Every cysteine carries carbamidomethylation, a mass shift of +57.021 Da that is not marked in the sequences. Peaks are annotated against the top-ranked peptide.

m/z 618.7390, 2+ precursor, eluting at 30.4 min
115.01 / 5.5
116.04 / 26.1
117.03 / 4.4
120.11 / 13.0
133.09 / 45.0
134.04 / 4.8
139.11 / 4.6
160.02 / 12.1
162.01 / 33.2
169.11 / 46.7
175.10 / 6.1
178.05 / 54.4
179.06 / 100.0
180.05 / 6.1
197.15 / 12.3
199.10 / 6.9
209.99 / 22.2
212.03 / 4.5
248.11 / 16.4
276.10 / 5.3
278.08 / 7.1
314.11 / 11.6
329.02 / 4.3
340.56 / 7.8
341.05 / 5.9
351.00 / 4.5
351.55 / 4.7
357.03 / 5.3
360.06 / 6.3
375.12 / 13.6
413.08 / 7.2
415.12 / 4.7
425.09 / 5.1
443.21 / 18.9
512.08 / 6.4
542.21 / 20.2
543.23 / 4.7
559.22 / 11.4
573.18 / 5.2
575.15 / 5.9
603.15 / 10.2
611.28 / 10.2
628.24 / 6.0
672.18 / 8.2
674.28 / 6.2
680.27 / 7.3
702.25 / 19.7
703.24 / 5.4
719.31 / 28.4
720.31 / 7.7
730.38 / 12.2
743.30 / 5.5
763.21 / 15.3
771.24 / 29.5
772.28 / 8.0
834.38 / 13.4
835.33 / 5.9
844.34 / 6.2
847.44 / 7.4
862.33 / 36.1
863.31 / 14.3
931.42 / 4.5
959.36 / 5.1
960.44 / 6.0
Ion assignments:
  162.01 y1-NH3
  169.11 a2
  179.06 y1
  197.15 b2
  278.08 y2
  375.12 y3
  413.08 b4
  542.21 b5
  543.23 b5+i
  674.28 a6
  702.25 b6
  703.24 b6+i
  844.34 b7-H2O
  862.33 b7
  863.31 b7+i
  959.36 b8
What it could be:
1. VPTDECCPVC - confident, 99%
Mods: only the fixed ones | Calculated mass: 1235.4621 Da | Explained intensity: 39% | Bonds covered: 7 of 9 | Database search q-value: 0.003 | Measured neutral mass: 1235.463 Da | Cleavage: one end was not made by the enzyme

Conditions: Protease: trypsin. These are HCD spectra. Low-resolution MS/MS; allow 0.5 m/z on fragment masses.